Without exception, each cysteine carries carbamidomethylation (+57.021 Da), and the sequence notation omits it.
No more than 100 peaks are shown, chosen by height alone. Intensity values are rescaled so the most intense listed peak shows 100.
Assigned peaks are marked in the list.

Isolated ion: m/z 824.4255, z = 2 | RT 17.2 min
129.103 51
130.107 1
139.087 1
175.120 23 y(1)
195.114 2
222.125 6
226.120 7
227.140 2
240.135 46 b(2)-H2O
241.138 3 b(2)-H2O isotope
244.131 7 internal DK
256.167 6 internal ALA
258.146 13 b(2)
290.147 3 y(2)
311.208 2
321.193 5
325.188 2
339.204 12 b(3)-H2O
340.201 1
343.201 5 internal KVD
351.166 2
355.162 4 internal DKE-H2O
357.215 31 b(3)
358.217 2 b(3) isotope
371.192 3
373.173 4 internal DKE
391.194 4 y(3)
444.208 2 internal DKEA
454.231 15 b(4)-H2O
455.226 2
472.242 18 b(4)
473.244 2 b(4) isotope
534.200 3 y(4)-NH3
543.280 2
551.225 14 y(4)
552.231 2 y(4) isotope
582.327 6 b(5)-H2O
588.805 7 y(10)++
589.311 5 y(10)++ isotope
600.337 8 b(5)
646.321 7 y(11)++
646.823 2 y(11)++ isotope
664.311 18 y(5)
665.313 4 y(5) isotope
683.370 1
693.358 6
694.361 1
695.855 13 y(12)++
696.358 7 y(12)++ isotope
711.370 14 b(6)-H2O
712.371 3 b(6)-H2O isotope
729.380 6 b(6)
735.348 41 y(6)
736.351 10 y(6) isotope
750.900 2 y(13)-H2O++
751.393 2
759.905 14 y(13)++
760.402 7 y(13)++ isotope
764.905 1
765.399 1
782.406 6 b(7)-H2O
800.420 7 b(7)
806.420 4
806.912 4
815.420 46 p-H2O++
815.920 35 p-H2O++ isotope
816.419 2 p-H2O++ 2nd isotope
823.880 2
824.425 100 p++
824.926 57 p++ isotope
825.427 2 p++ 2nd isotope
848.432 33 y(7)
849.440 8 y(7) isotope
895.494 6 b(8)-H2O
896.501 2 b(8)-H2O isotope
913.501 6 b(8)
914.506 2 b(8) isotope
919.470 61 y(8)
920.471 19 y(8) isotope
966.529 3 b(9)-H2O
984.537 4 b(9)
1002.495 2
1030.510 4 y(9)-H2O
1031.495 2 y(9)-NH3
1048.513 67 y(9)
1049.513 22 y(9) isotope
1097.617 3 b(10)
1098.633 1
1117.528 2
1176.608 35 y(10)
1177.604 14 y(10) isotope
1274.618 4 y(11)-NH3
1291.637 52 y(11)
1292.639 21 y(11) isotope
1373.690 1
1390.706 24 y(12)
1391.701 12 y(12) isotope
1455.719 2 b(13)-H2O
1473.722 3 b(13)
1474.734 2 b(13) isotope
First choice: EKVDKEALALCTDR
ID confidence: 99%
Mods: only the fixed ones; Molecular formula: C68H118N20O25S; Calculated monoisotopic mass: 1646.8298 Da; Precursor error: +4.0 ppm; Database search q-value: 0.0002; Protein's organism: Homo sapiens

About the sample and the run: The sample material stems from Homo sapiens. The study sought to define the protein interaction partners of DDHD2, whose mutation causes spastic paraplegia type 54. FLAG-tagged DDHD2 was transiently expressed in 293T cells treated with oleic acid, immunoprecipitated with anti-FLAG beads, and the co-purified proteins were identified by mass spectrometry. Sample details: strain: 293T; material: cell lysate; genotype: FLAG-DDHD2 overexpression; treatment: oleic acid; extract: anti-FLAG immunoprecipitation. For digestion, trypsin was used. Run on Orbitrap Fusion Lumos, fragmented with HCD.